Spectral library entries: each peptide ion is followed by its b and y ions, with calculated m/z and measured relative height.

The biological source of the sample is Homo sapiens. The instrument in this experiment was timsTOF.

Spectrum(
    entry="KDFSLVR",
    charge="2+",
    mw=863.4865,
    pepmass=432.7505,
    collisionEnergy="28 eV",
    ms2={274.187: (210, "y2"), 387.271: (318, "y3"), 474.303: (356, "y4"), 591.314: (276, "b5"), 621.372: (295, "y5"), 736.399: (999, "y6")}
)

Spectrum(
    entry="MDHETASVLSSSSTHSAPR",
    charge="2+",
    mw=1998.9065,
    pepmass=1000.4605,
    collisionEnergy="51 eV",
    ms2={384.134: (655, "b3"), 513.176: (999, "b4"), 614.224: (870, "b5"), 755.379: (97, "y7"), 772.293: (601, "b7"), 1386.697: (580, "y14")}
)

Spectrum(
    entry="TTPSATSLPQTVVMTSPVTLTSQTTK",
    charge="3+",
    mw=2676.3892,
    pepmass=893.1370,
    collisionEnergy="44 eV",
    ms2={440.243: (201, "y8^2"), 458.225: (386, "b5"), 477.267: (206, "y4"), 538.303: (444, "y10^2"), 559.272: (291, "b6"), 564.299: (222, "y5"), 581.819: (360, "y11^2"), 632.343: (999, "y12^2"), 646.304: (254, "b7"), 665.346: (449, "y6"), 697.863: (328, "y13^2"), 759.388: (264, "b8"), 778.430: (116, "y7"), 879.478: (248, "y8"), 978.547: (333, "y9"), 984.500: (143, "b10"), 1075.599: (301, "y10"), 1085.547: (227, "b11"), 1162.631: (116, "y11"), 1184.616: (360, "b12"), 1189.628: (338, "y23^2"), 1263.679: (116, "y12"), 1283.684: (328, "b13"), 1394.720: (217, "y13"), 1493.788: (222, "y14")}
)

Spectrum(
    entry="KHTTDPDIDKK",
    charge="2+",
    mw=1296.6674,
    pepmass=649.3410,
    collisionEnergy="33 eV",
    ms2={468.257: (542, "b4"), 503.319: (162, "y4"), 583.283: (450, "b5"), 715.398: (394, "y6"), 795.363: (387, "b7"), 908.447: (302, "b8"), 931.473: (872, "y8"), 1023.474: (141, "b9"), 1032.521: (999, "y9"), 1151.569: (77, "b10"), 1169.580: (141, "y10")}
)

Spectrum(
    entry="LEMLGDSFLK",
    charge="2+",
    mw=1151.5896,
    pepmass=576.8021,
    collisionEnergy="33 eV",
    ms2={243.134: (186, "b2"), 260.197: (218, "y2"), 374.174: (260, "b3"), 407.265: (670, "y3"), 494.297: (446, "y4"), 609.324: (276, "y5"), 666.346: (202, "y6"), 746.339: (345, "b7"), 779.430: (361, "y7"), 910.470: (999, "y8"), 1039.513: (191, "y9")}
)

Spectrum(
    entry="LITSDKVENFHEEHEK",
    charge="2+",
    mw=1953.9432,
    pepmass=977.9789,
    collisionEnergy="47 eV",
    ms2={530.282: (621, "b5"), 671.299: (999, "y5"), 757.445: (223, "b7"), 1000.531: (359, "b9"), 1198.512: (116, "y9")}
)

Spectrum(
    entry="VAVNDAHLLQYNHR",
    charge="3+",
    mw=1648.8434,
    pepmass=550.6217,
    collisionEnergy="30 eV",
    ms2={312.178: (537, "y2"), 540.789: (537, "y8^2"), 576.307: (506, "y9^2"), 589.284: (656, "y4"), 633.821: (637, "y10^2"), 690.842: (999, "y11^2"), 717.343: (880, "y5"), 740.376: (518, "y12^2"), 775.895: (749, "y13^2"), 830.427: (680, "y6"), 943.511: (306, "y7"), 1080.570: (393, "y8"), 1380.677: (531, "y11")}
)

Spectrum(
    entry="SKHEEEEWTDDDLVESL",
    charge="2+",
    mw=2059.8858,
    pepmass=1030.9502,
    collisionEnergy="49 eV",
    ms2={219.134: (999, "y2"), 447.245: (496, "y4"), 482.236: (384, "b4"), 740.321: (623, "b6"), 869.364: (416, "b7"), 1006.458: (448, "y9"), 1055.443: (352, "b8"), 1156.491: (384, "b9")}
)